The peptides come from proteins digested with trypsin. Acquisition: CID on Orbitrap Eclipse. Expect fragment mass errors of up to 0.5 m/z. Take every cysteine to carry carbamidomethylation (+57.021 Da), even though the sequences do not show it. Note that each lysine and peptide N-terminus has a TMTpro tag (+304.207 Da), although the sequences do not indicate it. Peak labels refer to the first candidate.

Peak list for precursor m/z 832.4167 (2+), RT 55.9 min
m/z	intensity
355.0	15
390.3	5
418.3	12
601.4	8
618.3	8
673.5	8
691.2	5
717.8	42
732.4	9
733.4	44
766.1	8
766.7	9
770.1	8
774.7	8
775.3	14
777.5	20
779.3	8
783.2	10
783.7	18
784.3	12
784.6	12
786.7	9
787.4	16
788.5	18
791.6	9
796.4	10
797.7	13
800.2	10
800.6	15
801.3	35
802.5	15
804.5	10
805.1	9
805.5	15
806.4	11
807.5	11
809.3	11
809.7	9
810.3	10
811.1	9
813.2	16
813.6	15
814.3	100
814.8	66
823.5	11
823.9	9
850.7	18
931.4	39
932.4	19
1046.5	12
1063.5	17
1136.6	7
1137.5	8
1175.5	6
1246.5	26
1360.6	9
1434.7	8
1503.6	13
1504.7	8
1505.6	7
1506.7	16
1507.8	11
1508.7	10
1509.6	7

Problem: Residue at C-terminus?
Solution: R, that is, arginine.

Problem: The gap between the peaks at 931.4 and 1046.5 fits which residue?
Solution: The spacing comes out at 115.1. That corresponds to aspartate (D), residue mass 115.0.

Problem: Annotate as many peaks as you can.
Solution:
390.3  a1
418.3  b1
618.3  b3
732.4  y6
733.4  b4
804.5  b5
823.5  precursor-H2O^2
931.4  y8
932.4  y8+i
1046.5  y9
1063.5  b7
1175.5  y10
1246.5  y11
1360.6  b10

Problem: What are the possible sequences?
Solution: IAEDAQMPAEER - very high, 99%

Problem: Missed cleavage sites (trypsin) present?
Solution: No missed cleavages.